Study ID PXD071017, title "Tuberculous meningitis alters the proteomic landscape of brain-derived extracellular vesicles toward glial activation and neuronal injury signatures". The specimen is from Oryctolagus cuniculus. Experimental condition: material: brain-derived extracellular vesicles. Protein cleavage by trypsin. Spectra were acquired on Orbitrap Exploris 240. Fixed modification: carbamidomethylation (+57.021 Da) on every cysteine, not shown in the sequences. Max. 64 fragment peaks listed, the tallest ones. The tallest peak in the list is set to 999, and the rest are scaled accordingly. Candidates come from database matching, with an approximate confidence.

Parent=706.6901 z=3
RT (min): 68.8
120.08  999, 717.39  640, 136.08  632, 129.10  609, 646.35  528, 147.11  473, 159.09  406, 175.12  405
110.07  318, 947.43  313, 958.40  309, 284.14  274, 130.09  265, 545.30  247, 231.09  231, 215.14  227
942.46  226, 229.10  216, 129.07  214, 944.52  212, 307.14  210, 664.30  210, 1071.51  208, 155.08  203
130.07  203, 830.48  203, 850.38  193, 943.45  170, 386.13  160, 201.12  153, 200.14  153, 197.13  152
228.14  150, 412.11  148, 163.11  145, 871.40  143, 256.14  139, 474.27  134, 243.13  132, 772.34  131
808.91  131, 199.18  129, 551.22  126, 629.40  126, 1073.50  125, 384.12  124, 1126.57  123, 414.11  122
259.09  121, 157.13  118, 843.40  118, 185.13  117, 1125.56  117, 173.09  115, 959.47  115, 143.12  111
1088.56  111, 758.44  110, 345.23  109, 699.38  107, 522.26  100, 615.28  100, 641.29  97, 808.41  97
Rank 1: GAASSALELTEEELATAEAVR 90%
Precursor mass error: -0.2 ppm; Cleavages seen: 9 of 20; Organism: Oryctolagus cuniculus; Observed mass: 2117.048 Da; Stretches of unproven order: G1-A2, A3-E11, A19-V20
Interpreted peaks:
129.07: b2
175.12: y1
345.23: y3
474.27: y4
545.30: y5
646.35: y6
699.38: y7-H2O
717.39: y7
830.48: y8
1088.56: y10
Probable second peptide in the scan: YMHSGPVVAMVWEGLNVVK, charge 3, m/z 706.03; its peaks: y1 147.11, y6 629.40, y7 758.44, b7 772.34, b9 942.46, y8 944.52